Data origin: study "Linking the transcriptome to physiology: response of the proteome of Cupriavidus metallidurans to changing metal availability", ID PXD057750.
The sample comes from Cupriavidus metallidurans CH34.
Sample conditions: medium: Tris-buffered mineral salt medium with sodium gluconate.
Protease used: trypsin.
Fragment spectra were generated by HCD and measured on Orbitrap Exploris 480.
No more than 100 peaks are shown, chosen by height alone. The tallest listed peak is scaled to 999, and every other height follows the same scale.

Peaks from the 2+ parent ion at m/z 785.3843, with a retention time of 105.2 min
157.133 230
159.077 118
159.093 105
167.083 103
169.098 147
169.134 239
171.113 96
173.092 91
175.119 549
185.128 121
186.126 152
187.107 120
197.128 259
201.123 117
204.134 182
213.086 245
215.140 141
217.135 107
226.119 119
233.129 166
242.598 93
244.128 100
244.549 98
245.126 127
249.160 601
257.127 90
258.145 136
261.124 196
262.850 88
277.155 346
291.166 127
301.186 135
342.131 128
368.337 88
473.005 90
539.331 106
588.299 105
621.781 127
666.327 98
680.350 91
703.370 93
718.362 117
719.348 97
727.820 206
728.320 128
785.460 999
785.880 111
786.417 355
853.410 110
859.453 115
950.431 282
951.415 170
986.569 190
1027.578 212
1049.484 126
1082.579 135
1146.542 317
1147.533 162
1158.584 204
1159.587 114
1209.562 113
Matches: {"LYFPVLQEC[Carbamidomethyl]ESGK": "99%"}
PTMs: carbamidomethylation on C9; Chemical formula: C71H108N16O22S; Calculated monoisotopic mass: 1568.7545 Da; Explained intensity: 21%; Cleavages seen: 6 of 12; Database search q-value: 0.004; Order not shown by the fragments: L1-Y2, L6-E10, G12-K13
Assignments:
* 249.160 = a2
* 277.155 = b2
* 1146.542 = y10
* 950.431 = y8
* 204.134 = y2
* 186.126 = y2-H2O
* 291.166 = y3
* 1049.484 = y9
* 187.107 = y2-NH3